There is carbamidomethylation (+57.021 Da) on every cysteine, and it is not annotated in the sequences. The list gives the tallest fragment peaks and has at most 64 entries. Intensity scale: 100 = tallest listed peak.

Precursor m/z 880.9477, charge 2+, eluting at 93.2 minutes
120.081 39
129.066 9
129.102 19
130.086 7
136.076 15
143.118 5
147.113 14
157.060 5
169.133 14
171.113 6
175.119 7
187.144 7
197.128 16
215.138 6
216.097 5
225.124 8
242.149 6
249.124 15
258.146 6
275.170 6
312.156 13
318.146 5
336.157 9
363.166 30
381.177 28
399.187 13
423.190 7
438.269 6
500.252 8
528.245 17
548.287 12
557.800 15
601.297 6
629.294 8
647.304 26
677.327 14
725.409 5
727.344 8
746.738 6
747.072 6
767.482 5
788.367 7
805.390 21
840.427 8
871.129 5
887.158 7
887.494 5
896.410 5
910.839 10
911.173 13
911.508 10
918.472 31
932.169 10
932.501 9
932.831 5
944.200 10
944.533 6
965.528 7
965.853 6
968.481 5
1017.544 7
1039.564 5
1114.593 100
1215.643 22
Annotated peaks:
- y1, 147.113
- y2, 275.170
- y4, 548.287
- y5, 677.327
- y6, 805.390
- y7, 918.472
- y8, 1017.544
- y9, 1114.593
- y9(2+), 557.800
- y10, 1215.643
- b2, 225.124
- b3, 312.156
- b4, 399.187
- b6, 647.304
- y1-H2O, 129.102
- y1-NH3, 130.086
- y2-NH3, 258.146
- y6-NH3, 788.367
- b4-H2O, 381.177
- b5-H2O, 528.245
- b6-H2O, 629.294
- a2, 197.128
- int(LQ), 242.149
- int(FT), 249.124
- int(SFT-H2O), 318.146
- int(SFT), 336.157
- int(SSFT), 423.190
- int(PVLQ), 438.269
- int(PVLQEC), 727.344
- imm. F, 120.081
Proposed peptide: (pyro)-QISSFTPVLQECIQK
Posterior probability: 99%
Molecular formula: C78H125N19O25S
Precursor error: -0.4 ppm
Measured neutral mass: 1759.881 Da
Order not fixed by the main ion series: Q1-I2, C12-I13

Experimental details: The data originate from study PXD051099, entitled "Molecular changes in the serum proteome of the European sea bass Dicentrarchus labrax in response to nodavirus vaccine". The sample was taken from Dicentrarchus labrax. Conditions of this sample: material: blood serum. Proteins were digested with trypsin. The mass spectrometer used for acquisition was Orbitrap Exploris 480.